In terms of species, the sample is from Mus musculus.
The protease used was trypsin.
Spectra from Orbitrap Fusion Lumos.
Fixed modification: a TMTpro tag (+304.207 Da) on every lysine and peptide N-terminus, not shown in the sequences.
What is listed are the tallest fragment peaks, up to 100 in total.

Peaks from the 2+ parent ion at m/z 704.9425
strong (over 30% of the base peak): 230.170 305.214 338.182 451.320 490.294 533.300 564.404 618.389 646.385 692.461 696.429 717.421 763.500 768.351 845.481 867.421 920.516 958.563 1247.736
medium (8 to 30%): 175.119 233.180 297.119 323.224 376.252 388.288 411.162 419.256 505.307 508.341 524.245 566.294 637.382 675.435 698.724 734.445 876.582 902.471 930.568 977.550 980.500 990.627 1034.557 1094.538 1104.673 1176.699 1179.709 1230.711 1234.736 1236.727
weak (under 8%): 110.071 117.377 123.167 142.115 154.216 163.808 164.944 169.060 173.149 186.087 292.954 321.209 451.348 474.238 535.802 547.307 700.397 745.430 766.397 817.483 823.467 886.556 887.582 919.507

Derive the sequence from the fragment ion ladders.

Charge 2+ and m/z 704.9425 put the neutral mass of the precursor at 1407.870 Da.

y ions in order from the C-terminus, measured from water plus a proton (19.018):
y1 451.320: +432.302 = K(+304.21)
y2 564.404: +113.084 = L/I
y3 692.461: +128.057 = Q
y4 763.500: +71.039 = A
y5 876.582: +113.082 = L/I
y6 990.627: +114.045 = N
Between the last y ion and the whole peptide (MH+): 418.25 = N with the terminal +304.21

b series, reading in from the N-terminus, initial value a proton (1.007):
b1 419.256: +418.249 = N with the terminal +304.21
b2 533.300: +114.044 = N
b3 646.385: +113.085 = L/I
b4 717.421: +71.036 = A
b5 845.481: +128.060 = Q
b6 958.563: +113.082 = L/I
What remains between the final b ion and the whole peptide (MH+, less water)? 432.30 = K(+304.21)

matched_peptide = NNIAQLK; calculated_mass = 1407.869 Da. Note that the steps do not separate L from I.

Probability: 0.99
Fragment ions: 451.320 [y1] | 564.404 [y2] | 692.461 [y3] | 763.500 [y4] | 876.582 [y5] | 990.627 [y6] | 419.256 [b1] | 533.300 [b2] | 646.385 [b3] | 717.421 [b4] | 845.481 [b5] | 958.563 [b6] | 675.435 [y3-NH3] | 700.397 [b4-NH3] | 505.307 [a2] | 618.389 [a3] | 817.483 [a5] | 930.568 [a6] | 696.429 [parent-NH3^2] | 305.214 [cleaved tag]